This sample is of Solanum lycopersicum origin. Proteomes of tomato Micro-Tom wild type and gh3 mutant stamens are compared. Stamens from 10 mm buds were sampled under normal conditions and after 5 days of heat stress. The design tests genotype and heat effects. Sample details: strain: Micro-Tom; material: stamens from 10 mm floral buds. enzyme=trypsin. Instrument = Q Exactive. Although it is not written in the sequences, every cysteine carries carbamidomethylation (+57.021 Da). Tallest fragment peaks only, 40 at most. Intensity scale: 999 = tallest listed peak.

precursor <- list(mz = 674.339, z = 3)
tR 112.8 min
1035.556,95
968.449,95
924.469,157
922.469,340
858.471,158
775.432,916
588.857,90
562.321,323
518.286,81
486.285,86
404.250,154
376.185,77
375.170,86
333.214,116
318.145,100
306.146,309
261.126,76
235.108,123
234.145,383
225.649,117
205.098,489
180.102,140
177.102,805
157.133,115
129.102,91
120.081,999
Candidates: {"GFTSFAIDFLM[+15.9949]GGVSAAVSK": "90%"}
Molecular formula: C92H141N21O28S; Share of listed intensity explained: 88%; Backbone bonds with an ion: 9 of 19; Protein match: ADP/ATP translocase (LOC101243929, A0A3Q7EJC0); Organism: Solanum lycopersicum; Observed mass: 2019.995 Da; Order not fixed by the main ion series: G1-F2, S4-F9, G12-V14, S15-A16, S19-K20
Ion assignments: immonium F 120.081, y(1)-H2O 129.102, a(2) 177.102, b(2) 205.098, y(2) 234.145, internal SF 235.108, internal LM[+15.9949] 261.126, b(3) 306.146, y(3) 333.214, b(4)-H2O 375.170, internal IDF 376.185, y(4) 404.250, y(11)²⁺ 518.286, y(6) 562.321, y(9) 775.432, y(10)-CH4SO 858.471, y(10) 922.469, b(9)-H2O 968.449, y(11) 1035.556